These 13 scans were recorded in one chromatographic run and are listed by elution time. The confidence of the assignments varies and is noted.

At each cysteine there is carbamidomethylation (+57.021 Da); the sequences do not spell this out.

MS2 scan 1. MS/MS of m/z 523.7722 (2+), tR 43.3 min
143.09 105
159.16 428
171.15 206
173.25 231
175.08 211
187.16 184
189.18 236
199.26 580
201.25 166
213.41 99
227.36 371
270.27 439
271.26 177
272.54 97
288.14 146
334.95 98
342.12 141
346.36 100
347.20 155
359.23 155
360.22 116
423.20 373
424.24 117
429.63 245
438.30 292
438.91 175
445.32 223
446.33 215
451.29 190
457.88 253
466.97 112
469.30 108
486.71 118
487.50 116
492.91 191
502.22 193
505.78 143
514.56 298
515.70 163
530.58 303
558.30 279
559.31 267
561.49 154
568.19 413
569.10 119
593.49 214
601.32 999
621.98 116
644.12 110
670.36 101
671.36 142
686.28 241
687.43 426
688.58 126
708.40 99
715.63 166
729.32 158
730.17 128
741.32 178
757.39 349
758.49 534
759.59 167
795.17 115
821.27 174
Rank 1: ACGRGGGAALR isolated at M+1, very strong, 99%
Modified residues: only the fixed ones
Molecular formula: C40H72N18O13S
Matched intensity: 32%
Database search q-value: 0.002
Observed mass: 1045.530 Da (M+1 peak)
Fragment annotation: 175.08 -> y1+ | 288.14 -> y2+ | 359.23 -> y3+ | 601.32 -> y7+ | 757.39 -> y8+ | 445.32 -> b4+ | 502.22 -> b5+ | 687.43 -> b8+ | 758.49 -> b9+ | 270.27 -> y2-H2O+ | 670.36 -> b8-NH3+ | 741.32 -> b9-NH3+ | 514.56 -> precursor-H2O++ | 688.58 -> b8+ iso1 | 759.59 -> b9+ iso1

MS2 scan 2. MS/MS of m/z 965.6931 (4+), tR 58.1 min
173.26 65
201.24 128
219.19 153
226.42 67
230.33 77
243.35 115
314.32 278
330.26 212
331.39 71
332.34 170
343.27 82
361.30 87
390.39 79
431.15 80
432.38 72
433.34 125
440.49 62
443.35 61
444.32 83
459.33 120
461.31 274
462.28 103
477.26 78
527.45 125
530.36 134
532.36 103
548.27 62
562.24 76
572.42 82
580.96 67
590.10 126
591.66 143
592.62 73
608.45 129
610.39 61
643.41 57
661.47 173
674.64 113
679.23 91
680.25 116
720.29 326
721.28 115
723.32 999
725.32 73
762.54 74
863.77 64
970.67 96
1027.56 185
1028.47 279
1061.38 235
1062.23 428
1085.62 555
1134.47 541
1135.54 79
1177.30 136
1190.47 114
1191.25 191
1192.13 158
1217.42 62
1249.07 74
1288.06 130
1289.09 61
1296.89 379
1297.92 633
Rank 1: MSLEFATGDSTQPNGGLSHTGTPKPPGVQ(deam)MDQPCCR, very weak, 35%; or MSLEFATGDSTQPNGGLSHTGTPKPPGVQMDQ(deam)PCCR, very weak, 35%; or MSLEFATGDSTQPNGGLSHTGTPKPPGVQMDQPCCR isolated at M+1, very weak, 5%; or something unlisted, very weak, 25%
Observed mass: 3858.743 Da
Fragment annotation under the best match: 720.29 -> y5+ | 548.27 -> y8++ | 723.32 -> y12++ | 1134.47 -> y20++ | 1191.25 -> y22++ | 1296.89 -> y24++ | 1027.56 -> y29+++ | 1061.38 -> y30+++ | 219.19 -> b2+ | 332.34 -> b3+ | 461.31 -> b4+ | 608.45 -> b5+ | 679.23 -> b6+ | 477.26 -> y3-H2O+ | 201.24 -> b2-H2O+ | 314.32 -> b3-H2O+ | 443.35 -> b4-H2O+ | 661.47 -> b6-H2O+ | 762.54 -> b7-H2O+ | 433.34 -> a4+ | 462.28 -> b4+ iso1 | 721.28 -> y5+ iso1

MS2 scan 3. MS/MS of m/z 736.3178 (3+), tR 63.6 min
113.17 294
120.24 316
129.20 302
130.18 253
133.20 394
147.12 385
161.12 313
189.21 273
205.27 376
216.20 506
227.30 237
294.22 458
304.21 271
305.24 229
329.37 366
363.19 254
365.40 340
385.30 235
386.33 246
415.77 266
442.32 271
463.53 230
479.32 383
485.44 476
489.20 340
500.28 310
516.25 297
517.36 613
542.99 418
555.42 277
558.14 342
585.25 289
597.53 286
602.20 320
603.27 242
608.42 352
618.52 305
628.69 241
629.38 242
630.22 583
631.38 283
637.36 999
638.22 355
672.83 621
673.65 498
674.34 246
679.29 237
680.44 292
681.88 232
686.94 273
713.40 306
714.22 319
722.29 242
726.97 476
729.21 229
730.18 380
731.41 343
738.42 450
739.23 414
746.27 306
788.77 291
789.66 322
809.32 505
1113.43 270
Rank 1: GMSQLITMACGSCSNENAFK isolated at M+1, strong, 90%
Modified residues: only the fixed ones
Molecular formula: C88H144N26O32S4
Matched intensity: 41%
Observed mass: 2205.932 Da (M+1 peak)
Fragment annotation: 147.12 -> y1+ | 294.22 -> y2+ | 365.40 -> y3+ | 479.32 -> y4+ | 608.42 -> y5+ | 722.29 -> y6+ | 809.32 -> y7+ | 485.44 -> y8++ | 1113.43 -> y10+ | 637.36 -> y11++ | 672.83 -> y12++ | 738.42 -> y13++ | 788.77 -> y14++ | 189.21 -> b2+ | 517.36 -> b5+ | 630.22 -> b6+ | 129.20 -> y1-H2O+ | 386.33 -> b4-H2O+ | 161.12 -> a2+ | 730.18 -> precursor-H2O+++ | 120.24 -> imm. F | 631.38 -> b6+ iso1

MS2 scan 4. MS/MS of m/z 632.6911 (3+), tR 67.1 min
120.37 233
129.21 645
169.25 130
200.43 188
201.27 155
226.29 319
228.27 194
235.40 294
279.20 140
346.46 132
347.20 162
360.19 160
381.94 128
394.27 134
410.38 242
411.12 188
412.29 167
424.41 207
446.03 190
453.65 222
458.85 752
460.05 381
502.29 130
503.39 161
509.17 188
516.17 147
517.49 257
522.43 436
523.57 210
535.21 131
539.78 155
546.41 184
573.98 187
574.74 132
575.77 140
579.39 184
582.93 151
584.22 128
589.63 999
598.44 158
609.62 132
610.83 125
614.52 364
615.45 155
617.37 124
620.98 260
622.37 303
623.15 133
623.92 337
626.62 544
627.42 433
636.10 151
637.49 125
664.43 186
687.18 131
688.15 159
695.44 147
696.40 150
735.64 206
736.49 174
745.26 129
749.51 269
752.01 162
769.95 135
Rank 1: KPPAKDPLADLNIKDFL isolated at M+1, moderate, 75%; or KPPAKDPLADLN(deam)IKDFL, very weak, 10%; or something unlisted, very weak, 15%
The 1 Da shift has two readings: isotope or deamidation.
Observed mass: 1895.051 Da (M+1 peak)
Fragment annotation under the best match: 279.20 -> y2+ | 749.51 -> y6+ | 226.29 -> b2+ | 637.49 -> b6+ | 424.41 -> b8++ | 517.49 -> b10++ | 573.98 -> b11++ | 458.85 -> b13+++ | 394.27 -> y3+ or b4+ | 522.43 -> y4+ or b5+ | 626.62 -> precursor-H2O+++

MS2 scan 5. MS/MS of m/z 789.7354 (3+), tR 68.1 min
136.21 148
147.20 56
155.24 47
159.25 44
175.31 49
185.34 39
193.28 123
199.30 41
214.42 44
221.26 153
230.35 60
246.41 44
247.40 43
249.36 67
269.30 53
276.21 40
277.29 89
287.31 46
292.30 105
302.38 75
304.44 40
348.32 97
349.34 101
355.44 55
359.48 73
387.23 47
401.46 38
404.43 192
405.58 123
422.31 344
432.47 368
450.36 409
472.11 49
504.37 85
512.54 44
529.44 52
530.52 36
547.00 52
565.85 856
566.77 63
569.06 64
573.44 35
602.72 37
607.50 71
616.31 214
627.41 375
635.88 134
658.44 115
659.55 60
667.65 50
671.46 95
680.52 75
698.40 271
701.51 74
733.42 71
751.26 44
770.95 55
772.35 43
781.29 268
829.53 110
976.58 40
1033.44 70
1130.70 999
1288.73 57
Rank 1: EGQN(deam)KTKGYAGTPGFMAPELLR isolated at M+1, moderate, 65%; or EGQNKTKGYAGTPGFMAPELLR isolated at M+2, very weak, 20%; or EGQ(deam)NKTKGYAGTPGFMAPELLR isolated at M+1, very weak, 10%
The 1 Da shift has two readings: isotope or deamidation.
Observed mass: 2366.184 Da (M+1 peak)
Fragment annotation under the best match: 175.31 -> y1+ | 401.46 -> y3+ | 627.41 -> y5+ | 698.40 -> y6+ | 829.53 -> y7+ | 976.58 -> y8+ | 1033.44 -> y9+ | 1130.70 -> y10+ | 565.85 -> y10++ | 616.31 -> y11++ | 1288.73 -> y12+ | 504.37 -> b9++ | 667.65 -> b13++ | 635.88 -> y12-H2O++ | 671.46 -> y13-H2O++ | 658.44 -> b13-H2O++ | 159.25 -> a2+ | 287.31 -> a3+ | 136.21 -> imm. Y

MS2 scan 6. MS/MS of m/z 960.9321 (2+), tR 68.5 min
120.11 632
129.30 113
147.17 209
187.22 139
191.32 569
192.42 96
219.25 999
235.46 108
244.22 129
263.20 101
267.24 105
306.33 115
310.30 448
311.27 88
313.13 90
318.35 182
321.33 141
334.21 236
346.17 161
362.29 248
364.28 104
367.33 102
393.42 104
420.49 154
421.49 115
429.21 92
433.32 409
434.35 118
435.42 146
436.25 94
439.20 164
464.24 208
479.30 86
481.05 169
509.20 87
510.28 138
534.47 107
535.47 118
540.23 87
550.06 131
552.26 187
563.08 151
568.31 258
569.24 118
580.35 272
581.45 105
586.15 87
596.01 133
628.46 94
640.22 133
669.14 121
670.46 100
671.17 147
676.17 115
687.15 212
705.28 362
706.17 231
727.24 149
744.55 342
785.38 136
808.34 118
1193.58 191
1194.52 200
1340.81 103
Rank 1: AFVDFFSQCLHEEYK isolated at M+1, moderate, 80%; or AFVDFFSQ(deam)CLHEEYK, very weak, 10%
The 1 Da shift has two readings: isotope or deamidation.
Observed mass: 1919.850 Da (M+1 peak)
Fragment annotation under the best match: 147.17 -> y1+ | 310.30 -> y2+ | 439.20 -> y3+ | 568.31 -> y4+ | 705.28 -> y5+ | 1193.58 -> y9+ | 1340.81 -> y10+ | 671.17 -> y10++ | 744.55 -> y11++ | 219.25 -> b2+ | 318.35 -> b3+ | 433.32 -> b4+ | 580.35 -> b5+ | 727.24 -> b6+ | 191.32 -> a2+ | 552.26 -> a5+ | 120.11 -> imm. F | 434.35 -> b4+ iso1 | 569.24 -> y4+ iso1 | 581.45 -> b5+ iso1

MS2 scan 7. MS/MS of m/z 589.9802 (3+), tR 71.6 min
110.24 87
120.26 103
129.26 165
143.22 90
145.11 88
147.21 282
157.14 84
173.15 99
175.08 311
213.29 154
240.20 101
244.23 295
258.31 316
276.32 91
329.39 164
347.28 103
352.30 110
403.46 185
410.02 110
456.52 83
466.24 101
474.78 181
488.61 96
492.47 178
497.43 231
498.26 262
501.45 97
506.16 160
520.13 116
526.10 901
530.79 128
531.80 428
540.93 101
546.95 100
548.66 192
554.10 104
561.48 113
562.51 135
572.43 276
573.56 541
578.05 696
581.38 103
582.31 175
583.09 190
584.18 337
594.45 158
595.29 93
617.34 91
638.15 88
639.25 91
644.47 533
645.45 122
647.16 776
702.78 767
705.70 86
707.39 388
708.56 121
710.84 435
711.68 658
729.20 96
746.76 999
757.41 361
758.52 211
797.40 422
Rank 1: SSTAQ(deam)EAVHVIAGLLDR, strong, 90%
Modified residues: deamidation on Q5
Molecular formula: C75H126N22O27
Precursor mass error: +1.4 ppm
Matched intensity: 43%
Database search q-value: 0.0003
Observed mass: 1766.919 Da
Fragment annotation: 403.46 -> y3+ | 573.56 -> y5+ | 644.47 -> y6+ | 757.41 -> y7+ | 546.95 -> y10++ | 582.31 -> y11++ | 647.16 -> y12++ | 711.68 -> y13++ | 746.76 -> y14++ | 276.32 -> b3+ | 347.28 -> b4+ | 147.21 -> a2+ | 157.14 -> b2-H2O+ or y1-H2O+ | 175.08 -> y1+ or b2+ | 497.43 -> y9++ or b10-H2O++ | 797.40 -> y15++ or b16++ | 584.18 -> precursor-H2O+++ | 110.24 -> imm. H | 645.45 -> y6+ iso1 | 758.52 -> y7+ iso1

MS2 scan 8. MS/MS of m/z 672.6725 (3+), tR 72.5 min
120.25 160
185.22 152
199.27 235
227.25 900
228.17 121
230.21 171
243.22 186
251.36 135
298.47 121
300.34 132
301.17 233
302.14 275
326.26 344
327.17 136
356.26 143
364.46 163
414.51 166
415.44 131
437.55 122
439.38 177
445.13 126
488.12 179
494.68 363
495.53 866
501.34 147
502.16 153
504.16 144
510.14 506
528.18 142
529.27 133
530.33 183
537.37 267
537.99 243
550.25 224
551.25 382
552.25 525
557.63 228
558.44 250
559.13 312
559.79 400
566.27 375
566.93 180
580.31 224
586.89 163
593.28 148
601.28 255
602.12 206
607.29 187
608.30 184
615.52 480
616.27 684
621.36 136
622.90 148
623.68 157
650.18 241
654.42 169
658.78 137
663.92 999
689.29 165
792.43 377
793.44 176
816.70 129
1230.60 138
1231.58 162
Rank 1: unknown
Observed mass: 2014.996 Da

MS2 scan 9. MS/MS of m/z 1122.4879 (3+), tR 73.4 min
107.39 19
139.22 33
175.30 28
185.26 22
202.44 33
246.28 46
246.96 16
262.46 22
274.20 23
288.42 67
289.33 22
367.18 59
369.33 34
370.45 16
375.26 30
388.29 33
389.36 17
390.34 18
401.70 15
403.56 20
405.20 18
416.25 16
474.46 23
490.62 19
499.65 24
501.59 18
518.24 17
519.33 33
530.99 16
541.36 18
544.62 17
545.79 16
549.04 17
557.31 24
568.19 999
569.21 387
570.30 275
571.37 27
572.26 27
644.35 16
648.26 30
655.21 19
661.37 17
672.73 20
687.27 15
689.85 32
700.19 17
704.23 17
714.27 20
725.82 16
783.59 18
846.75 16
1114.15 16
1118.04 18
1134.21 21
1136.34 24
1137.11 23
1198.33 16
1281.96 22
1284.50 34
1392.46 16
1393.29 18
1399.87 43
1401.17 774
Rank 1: DECNMENAENGEAK(carb)IM(ox)EAPIPKMEAEEVK, very weak, 15%; or DECNM(ox)ENAENGEAK(carb)IMEAPIPKMEAEEVK, very weak, 10%; or DECNMENAENGEAK(carb)IMEAPIPKM(ox)EAEEVK, very weak, 5%; or something unlisted, moderate, 70%
The doubt is over which residue is modified.
Observed mass: 3364.442 Da
Fragment annotation under the best match: 246.28 -> y2+ | 375.26 -> y3+ | 288.42 -> y5++ | 519.33 -> b4+ | 557.31 -> y5-H2O+

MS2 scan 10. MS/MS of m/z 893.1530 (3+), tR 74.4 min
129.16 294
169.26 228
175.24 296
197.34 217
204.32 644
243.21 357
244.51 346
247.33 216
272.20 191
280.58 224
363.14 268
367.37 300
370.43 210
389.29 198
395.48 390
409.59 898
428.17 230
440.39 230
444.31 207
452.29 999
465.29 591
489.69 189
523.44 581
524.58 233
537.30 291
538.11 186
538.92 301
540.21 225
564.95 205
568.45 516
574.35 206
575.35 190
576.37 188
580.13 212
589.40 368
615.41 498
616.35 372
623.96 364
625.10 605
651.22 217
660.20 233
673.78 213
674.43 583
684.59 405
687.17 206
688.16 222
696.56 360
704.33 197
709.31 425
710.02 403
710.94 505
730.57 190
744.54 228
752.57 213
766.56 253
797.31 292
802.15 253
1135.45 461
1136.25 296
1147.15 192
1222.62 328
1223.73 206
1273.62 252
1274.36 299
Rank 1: MQ(deam)LHGIAQPVTAVALAATSLQADKEI, moderate, 70%; or MQLHGIAQPVTAVALAATSLQADKEI isolated at M+1, very weak, 10%; or MQLHGIAQPVTAVALAATSLQ(deam)ADKEI, very weak, 10%
Observed mass: 2676.437 Da
Fragment annotation under the best match: 389.29 -> y3+ | 452.29 -> y8++ | 568.45 -> b5+ | 752.57 -> b7+ | 538.92 -> b10++ | 589.40 -> b11++ | 625.10 -> b12++ | 674.43 -> b13++ | 710.02 -> b14++ | 766.56 -> b15++ | 802.15 -> b16++ | 540.21 -> a5+ | 1273.62 -> b25++ or y25++

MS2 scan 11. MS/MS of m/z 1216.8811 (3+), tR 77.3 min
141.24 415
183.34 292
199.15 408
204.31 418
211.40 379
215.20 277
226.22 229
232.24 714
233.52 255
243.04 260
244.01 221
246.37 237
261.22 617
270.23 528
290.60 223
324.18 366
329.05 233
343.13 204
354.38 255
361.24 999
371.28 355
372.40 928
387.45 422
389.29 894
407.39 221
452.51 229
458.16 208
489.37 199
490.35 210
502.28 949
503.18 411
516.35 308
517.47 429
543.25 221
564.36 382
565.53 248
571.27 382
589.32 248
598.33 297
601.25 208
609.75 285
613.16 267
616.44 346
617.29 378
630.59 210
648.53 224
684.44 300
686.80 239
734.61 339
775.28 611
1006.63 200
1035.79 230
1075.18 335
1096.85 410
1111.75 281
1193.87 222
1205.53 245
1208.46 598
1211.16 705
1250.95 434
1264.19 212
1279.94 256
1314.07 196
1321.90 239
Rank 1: ACEPIIQNFCHDVADNQIDSGDLMECLIQNK isolated at M+1, moderate, 70%; or ACEPIIQNFCHDVADN(deam)QIDSGDLMECLIQNK, very weak, 5%; or something unlisted, very weak, 25%
Observed mass: 3647.621 Da (M+1 peak)
Fragment annotation under the best match: 261.22 -> y2+ | 389.29 -> y3+ | 502.28 -> y4+ | 775.28 -> y6+ | 1035.79 -> y8+ | 1208.46 -> y21++ | 1096.85 -> y28+++ | 232.24 -> b2+ | 361.24 -> b3+ | 458.16 -> b4+ | 571.27 -> b5+ | 684.44 -> b6+ | 1250.95 -> b22++ | 371.28 -> y3-H2O+ | 598.33 -> y5-NH3+ | 343.13 -> b3-H2O+ | 204.31 -> a2+ | 543.25 -> a5+ | 1205.53 -> a10+ | 503.18 -> y4+ iso1

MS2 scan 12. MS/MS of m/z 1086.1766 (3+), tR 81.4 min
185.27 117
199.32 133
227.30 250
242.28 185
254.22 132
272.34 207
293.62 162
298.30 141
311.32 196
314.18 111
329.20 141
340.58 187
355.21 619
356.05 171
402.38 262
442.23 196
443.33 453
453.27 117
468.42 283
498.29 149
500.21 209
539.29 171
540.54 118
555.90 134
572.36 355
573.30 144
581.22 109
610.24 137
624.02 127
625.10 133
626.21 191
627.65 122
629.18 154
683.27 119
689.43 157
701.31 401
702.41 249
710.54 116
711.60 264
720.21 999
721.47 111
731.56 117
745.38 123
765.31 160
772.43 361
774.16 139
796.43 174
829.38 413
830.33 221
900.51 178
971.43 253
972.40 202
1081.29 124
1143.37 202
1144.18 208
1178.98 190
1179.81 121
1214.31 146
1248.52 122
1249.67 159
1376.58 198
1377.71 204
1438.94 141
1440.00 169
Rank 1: DSLGDFIEHYAQLGPSSPEQLAAGAEEGGGPR isolated at M+1, weak, 50%; or DSLGDFIEHYAQLGPSSPEQ(deam)LAAGAEEGGGPR, very weak, 20%; or DSLGDFIEHYAQ(deam)LGPSSPEQLAAGAEEGGGPR, very weak, 10%; or something unlisted, very weak, 20%
Observed mass: 3255.508 Da (M+1 peak)
Fragment annotation under the best match: 272.34 -> y2+ | 329.20 -> y3+ | 443.33 -> y5+ | 572.36 -> y6+ | 701.31 -> y7+ | 772.43 -> y8+ | 829.38 -> y9+ | 900.51 -> y10+ | 971.43 -> y11+ | 1438.94 -> y15+ | 720.21 -> y15++ | 1248.52 -> b11+ | 625.10 -> b11++ | 1376.58 -> b12+ | 745.38 -> b13++ | 774.16 -> b14++ | 1143.37 -> b21++ | 1178.98 -> b22++ | 1214.31 -> b23++ | 254.22 -> y2-H2O+ | 311.32 -> y3-H2O+ | 683.27 -> y7-H2O+ | 355.21 -> b4-H2O+ | 356.05 -> b4-H2O+ iso1 | 573.30 -> y6+ iso1 | 830.33 -> y9+ iso1 | 1377.71 -> b12+ iso1

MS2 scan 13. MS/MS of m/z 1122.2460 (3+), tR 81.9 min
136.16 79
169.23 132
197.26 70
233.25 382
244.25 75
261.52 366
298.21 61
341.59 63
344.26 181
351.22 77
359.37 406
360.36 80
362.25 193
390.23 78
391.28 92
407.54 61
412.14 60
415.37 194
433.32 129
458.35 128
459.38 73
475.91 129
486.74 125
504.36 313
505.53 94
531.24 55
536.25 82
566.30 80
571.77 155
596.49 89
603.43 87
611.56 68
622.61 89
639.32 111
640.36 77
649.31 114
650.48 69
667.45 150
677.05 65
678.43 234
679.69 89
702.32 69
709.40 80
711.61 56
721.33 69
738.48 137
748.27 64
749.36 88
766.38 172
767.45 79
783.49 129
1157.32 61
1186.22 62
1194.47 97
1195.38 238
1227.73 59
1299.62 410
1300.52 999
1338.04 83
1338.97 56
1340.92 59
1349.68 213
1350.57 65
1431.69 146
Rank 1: M(ox)ITAAYVPLPTYHNLFPDSMTATQLLVPSR isolated at M+1, very weak, 15%; or M(ox)ITAAYVPLPTYHN(deam)LFPDSMTATQLLVPSR, very weak, 15%; or M(ox)ITAAYVPLPTYHNLFPDSMTATQ(deam)LLVPSR, very weak, 10%; or something unlisted, weak, 60%
Observed mass: 3363.716 Da (M+1 peak)
Fragment annotation under the best match: 359.37 -> y3+ | 458.35 -> y4+ | 1194.47 -> y21++ | 1299.62 -> y23++ | 1349.68 -> y24++ | 362.25 -> b3+ | 433.32 -> b4+ | 504.36 -> b5+ | 667.45 -> b6+ | 766.38 -> b7+ | 344.26 -> b3-H2O+ | 415.37 -> b4-H2O+ | 649.31 -> b6-H2O+ | 233.25 -> a2+ | 639.32 -> a6+ | 136.16 -> imm. Y | 360.36 -> y3+ iso1 | 505.53 -> b5+ iso1 | 767.45 -> b7+ iso1

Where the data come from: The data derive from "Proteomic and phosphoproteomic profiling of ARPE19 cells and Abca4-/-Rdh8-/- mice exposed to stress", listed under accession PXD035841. Organisms in this study: Homo sapiens and Mus musculus. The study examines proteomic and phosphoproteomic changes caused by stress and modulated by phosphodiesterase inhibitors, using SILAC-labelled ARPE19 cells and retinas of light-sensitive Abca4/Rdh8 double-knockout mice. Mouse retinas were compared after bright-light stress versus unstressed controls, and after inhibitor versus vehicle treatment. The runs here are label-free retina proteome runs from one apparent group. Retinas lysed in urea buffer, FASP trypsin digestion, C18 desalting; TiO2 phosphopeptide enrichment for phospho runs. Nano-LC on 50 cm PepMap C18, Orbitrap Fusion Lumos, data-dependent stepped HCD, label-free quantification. Sample details: genotype: Abca4-/-Rdh8-/- double knockout; material: retina. For digestion, trypsin was used. Instrument = Orbitrap Fusion Lumos; fragmentation = HCD. Fragment m/z values are accurate only to about 0.5.